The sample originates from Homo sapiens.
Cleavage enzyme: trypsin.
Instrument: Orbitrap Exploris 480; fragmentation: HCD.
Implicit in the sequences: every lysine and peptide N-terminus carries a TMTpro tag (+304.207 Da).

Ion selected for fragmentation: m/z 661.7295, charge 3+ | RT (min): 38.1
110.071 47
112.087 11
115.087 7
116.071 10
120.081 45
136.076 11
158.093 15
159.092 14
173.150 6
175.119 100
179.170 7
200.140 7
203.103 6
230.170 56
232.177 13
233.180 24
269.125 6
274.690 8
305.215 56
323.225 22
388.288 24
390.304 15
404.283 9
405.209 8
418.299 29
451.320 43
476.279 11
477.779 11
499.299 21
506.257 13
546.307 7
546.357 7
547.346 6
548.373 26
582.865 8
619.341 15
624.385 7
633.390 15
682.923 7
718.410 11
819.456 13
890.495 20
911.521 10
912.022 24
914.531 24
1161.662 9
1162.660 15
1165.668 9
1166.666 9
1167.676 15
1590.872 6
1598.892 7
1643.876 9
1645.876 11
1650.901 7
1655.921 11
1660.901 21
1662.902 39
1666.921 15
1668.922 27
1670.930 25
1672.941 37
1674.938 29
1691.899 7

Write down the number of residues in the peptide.
Length: 12 residues.

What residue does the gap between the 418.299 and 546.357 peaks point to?
They sit 128.058 apart, and that matches glutamine (Q) (residue mass 128.059).

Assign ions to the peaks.
175.119 → y1
405.209 → y3
506.257 → y4
619.341 → y5
718.410 → y6
819.456 → y7
890.495 → y8
418.299 → b1
546.357 → b2
547.346 → b4++
582.865 → b5++
633.390 → b6++
682.923 → b7++
158.093 → y1-NH3
624.385 → b6-H2O++
390.304 → a1
112.087 → imm R-NH3
305.215 → tag ion

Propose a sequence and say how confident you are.
* LQDKATVLTTER [very high, 99%]

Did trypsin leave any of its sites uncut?
The sequence shows 1: after K4.

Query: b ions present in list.
b1, b2, b4, b5, b6 and b7.

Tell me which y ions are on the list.
y1, y3, y4, y5, y6, y7 and y8.